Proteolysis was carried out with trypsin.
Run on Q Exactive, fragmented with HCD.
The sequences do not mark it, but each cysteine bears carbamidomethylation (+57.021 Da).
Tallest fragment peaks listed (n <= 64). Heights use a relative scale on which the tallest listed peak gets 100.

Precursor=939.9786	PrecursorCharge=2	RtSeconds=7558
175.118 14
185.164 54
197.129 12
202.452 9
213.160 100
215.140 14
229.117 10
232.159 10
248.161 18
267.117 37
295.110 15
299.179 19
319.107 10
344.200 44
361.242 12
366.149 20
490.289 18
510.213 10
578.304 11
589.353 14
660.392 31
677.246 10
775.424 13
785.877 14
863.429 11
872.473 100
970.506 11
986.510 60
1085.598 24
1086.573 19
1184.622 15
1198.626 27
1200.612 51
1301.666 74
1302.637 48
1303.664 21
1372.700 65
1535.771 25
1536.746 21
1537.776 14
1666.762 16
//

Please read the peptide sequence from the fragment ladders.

Converting the precursor at m/z 939.9786 (2+) to neutral mass gives 1877.943 Da.

y ions in order from the C-terminus, measured from water plus a proton (19.018):
y2 248.161: +229.143 = a gap consistent with K + T
y3 361.242: +113.081 = L/I
y4 490.289: +129.047 = E
y5 589.353: +99.064 = V
y6 660.392: +71.039 = A
y7 775.424: +115.032 = D
y8 872.473: +97.049 = P
y9 986.510: +114.037 = N
y10 1085.598: +99.088 = V
y11 1200.612: +115.014 = D
y12 1301.666: +101.054 = T
y13 1372.700: +71.034 = A
y14 1535.771: +163.071 = Y
Spacing between the final y ion and MH+: 343.18 = a gap, not read here

b ions in order from the N-terminus, measured from a proton (1.007):
b2 213.160: +212.153 = a gap consistent with L/I + V
b3 344.200: +131.040 = M
b5 578.304: +234.104 = a gap consistent with A + Y, or F + S, or H + P

What the steps support is [gap 212.153]MYATDVNPDAVEL[gap 229.143]; they leave the rest open. L = Leu or Ile.

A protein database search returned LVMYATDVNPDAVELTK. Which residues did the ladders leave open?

The gap of 212.153 is LV, calculated 212.152.
The gap of 229.143 is TK, calculated 229.143.
The whole peptide comes to 1877.944 Da, against 1877.943 measured.

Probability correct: 99%
Peak labels: 185.164 is a2, 197.129 is int(LT-H2O), 213.160 is b2, 215.140 is int(LT), 229.117 is int(VE), 248.161 is y2, 267.117 is int(MY-CO), 295.110 is int(MY), 344.200 is b3, 361.242 is y3, 366.149 is int(MYA), 490.289 is y4, 578.304 is b5, 589.353 is y5, 660.392 is y6, 775.424 is y7, 872.473 is y8, 986.510 is y9, 1085.598 is y10, 1200.612 is y11, 1301.666 is y12, 1372.700 is y13, 1535.771 is y14